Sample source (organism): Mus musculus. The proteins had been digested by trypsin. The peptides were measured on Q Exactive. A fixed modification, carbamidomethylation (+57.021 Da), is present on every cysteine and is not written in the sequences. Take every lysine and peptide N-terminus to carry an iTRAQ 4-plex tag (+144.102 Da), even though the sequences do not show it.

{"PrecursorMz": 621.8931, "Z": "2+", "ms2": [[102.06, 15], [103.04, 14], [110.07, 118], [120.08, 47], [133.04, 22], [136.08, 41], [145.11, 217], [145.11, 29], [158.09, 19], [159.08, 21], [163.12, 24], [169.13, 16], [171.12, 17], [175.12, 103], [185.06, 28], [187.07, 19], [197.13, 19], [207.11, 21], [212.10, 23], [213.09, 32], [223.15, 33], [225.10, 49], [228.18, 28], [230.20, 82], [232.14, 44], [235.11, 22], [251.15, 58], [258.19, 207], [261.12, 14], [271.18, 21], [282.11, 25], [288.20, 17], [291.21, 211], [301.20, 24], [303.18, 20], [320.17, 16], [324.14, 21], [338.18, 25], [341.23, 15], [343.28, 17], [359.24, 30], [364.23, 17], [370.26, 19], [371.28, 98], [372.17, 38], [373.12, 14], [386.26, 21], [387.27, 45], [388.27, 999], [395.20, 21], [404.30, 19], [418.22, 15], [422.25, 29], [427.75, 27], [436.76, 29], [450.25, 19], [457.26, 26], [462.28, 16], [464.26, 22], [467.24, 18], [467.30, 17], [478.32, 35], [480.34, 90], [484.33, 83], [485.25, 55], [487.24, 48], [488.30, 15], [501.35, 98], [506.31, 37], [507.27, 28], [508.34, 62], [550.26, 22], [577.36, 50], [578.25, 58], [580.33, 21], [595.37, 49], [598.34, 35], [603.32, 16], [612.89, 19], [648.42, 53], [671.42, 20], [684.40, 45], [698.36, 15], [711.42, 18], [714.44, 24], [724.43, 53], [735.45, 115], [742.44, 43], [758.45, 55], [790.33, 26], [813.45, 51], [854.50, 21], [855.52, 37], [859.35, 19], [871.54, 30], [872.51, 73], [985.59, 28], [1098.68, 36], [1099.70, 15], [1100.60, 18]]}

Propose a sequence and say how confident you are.
#1 LLHSFLPK (99%)

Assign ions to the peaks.
Imm-H	110.07
Imm-F	120.08
cleaved tag	145.11
internal-SF-CO	207.11
internal-LH-CO	223.15
internal-HS	225.10
a1	230.20
internal-SF	235.11
internal-LH	251.15
b1	258.19
y1	291.21
internal-LHS-H2O	320.17
internal-LHS	338.18
a2	343.28
y2-H2O	370.26
b2	371.28
internal-HSF	372.17
y2	388.27
y6-H2O++	427.75
y6++	436.76
a3	480.34
y3-NH3	484.33
internal-LHSF	485.25
y3	501.35
b3	508.34
b4-H2O	577.36
b4	595.37
precursor-H2O++	612.89
y4	648.42
a5	714.44
b5-H2O	724.43
y5	735.45
b5	742.44
y6-H2O	854.50
b6	855.52
y6	872.51
y7	985.59

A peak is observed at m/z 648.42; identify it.
m/z 648.42 is due to y4, that is, the last 4 residues (FLPK), charge 1+.